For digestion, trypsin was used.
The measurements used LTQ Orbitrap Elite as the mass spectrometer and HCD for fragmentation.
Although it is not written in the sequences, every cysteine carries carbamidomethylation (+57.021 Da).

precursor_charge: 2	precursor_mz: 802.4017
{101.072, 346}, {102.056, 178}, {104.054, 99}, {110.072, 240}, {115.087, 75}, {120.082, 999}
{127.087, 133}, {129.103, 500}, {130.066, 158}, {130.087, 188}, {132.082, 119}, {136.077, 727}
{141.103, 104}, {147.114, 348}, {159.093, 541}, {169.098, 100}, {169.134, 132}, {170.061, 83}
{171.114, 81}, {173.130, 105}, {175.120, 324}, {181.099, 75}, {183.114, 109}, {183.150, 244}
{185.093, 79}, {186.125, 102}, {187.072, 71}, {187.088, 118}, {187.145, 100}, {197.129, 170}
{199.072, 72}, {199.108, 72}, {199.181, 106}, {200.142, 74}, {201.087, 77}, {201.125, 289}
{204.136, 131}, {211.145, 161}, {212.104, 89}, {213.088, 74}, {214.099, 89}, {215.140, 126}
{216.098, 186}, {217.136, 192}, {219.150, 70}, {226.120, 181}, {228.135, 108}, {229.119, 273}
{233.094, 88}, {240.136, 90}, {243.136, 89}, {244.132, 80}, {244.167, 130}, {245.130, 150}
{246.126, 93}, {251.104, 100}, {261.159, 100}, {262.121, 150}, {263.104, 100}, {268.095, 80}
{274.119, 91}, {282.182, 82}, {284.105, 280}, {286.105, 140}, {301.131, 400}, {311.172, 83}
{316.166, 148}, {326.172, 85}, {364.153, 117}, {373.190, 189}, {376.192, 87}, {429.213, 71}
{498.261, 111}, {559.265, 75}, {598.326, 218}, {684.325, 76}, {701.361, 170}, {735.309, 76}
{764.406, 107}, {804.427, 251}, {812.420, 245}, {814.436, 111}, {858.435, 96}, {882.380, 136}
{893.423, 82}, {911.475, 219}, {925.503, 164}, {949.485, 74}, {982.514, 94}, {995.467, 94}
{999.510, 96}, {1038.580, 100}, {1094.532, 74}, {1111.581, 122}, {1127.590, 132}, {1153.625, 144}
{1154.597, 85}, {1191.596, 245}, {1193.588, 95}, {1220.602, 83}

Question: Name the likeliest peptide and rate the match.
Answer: DSTFDLITNVWHR
Confidence: secure

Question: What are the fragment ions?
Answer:
110.072: immonium H
120.082: immonium F
159.093: immonium W
175.120: y1
286.105: b3-H2O
364.153: int(TFD)
498.261: y3
701.361: y11^2+
812.420: y6
893.423: b8
925.503: y7
1038.580: y8
1153.625: y9

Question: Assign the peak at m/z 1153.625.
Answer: m/z 1153.625 is y9: the last 9 residues (DLITNVWHR), charge 1+.

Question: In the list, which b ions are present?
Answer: b8.

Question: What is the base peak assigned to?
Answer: The peak at m/z 120.082 is assigned to immonium F, which represents the immonium ion of phenylalanine.